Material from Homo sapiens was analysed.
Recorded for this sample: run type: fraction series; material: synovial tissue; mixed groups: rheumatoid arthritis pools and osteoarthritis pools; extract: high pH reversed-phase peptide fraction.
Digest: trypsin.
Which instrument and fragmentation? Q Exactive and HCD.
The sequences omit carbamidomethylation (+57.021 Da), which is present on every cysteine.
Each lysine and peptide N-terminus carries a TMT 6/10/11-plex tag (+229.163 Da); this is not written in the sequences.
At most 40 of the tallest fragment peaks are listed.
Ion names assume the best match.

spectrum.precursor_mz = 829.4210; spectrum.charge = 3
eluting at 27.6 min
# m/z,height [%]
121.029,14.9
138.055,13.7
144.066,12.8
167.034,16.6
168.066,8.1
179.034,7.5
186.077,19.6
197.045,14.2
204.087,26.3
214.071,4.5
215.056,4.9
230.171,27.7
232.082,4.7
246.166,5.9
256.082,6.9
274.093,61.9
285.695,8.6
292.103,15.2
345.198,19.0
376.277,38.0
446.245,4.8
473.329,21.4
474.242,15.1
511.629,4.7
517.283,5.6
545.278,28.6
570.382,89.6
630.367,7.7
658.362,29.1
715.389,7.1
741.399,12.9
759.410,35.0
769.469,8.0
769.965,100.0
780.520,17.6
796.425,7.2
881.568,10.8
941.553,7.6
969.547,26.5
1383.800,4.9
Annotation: 138.055 -> HexNAc fragment, 144.066 -> HexNAc fragment, 168.066 -> HexNAc-2H2O, 186.077 -> HexNAc-H2O, 204.087 -> HexNAc, 230.171 -> tag ion, 274.093 -> NeuAc-H2O, 285.695 -> y3++, 292.103 -> NeuAc, 345.198 -> b1, 376.277 -> y1, 446.245 -> a2, 473.329 -> y2, 474.242 -> b2, 517.283 -> a3, 545.278 -> b3, 570.382 -> y3, 630.367 -> a4, 658.362 -> b4, 741.399 -> b5-H2O, 759.410 -> b5, 769.965 -> Y0++, 780.520 -> y5, 881.568 -> y6, 941.553 -> a7, 969.547 -> b7
ID: DEAIT(+947.32)PLPPK
Match confidence: good
Modifications: O-linked sugar of composition HexNAc1Hex1NeuAc2 on T5
Chemical formula: C101[13C]8H178N16[15N]2O46
Calculated mass: 2485.2352 Da
Intensity explained: 86%
Cleavages seen: 8 of 9
From protein: Mimecan (OGN, P20774)